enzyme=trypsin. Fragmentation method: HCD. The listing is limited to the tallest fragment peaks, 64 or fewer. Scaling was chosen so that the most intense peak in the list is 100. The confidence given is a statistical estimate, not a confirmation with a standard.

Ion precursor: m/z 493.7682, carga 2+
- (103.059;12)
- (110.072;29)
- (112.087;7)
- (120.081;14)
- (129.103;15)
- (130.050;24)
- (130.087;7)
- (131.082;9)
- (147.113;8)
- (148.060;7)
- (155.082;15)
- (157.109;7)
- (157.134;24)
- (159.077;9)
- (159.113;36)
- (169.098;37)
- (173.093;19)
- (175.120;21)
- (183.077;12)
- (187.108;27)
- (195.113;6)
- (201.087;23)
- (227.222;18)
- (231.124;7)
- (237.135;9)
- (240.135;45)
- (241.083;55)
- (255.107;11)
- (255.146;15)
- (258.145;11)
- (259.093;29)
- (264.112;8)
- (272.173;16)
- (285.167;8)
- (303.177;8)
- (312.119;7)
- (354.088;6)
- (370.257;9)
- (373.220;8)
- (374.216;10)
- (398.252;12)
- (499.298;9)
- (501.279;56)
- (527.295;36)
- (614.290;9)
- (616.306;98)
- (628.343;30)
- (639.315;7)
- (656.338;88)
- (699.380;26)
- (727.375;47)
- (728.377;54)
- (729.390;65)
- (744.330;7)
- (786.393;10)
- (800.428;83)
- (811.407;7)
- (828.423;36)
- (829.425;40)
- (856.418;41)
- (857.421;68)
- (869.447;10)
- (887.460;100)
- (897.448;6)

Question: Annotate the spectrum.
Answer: 112.087 [immonium R-NH3] | 157.109 [y1-H2O] | 159.113 [a2] | 169.098 [b2-H2O] | 175.120 [y1] | 187.108 [b2] | 240.135 [b3-H2O] | 255.146 [y2-NH3] | 258.145 [b3] | 272.173 [y2] | 373.220 [y3] | 501.279 [y4] | 616.306 [y5] | 729.390 [y6] | 800.428 [y7] | 869.447 [y8-H2O] | 887.460 [y8]

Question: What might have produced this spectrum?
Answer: VSAIDQTPR, 0.99

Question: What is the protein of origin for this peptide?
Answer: Thymopoietin a (tmpoa, Q5RGX4), residues 534 to 542.

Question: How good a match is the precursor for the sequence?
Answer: Theoretical m/z = 493.7669, thus error = +2.6 ppm.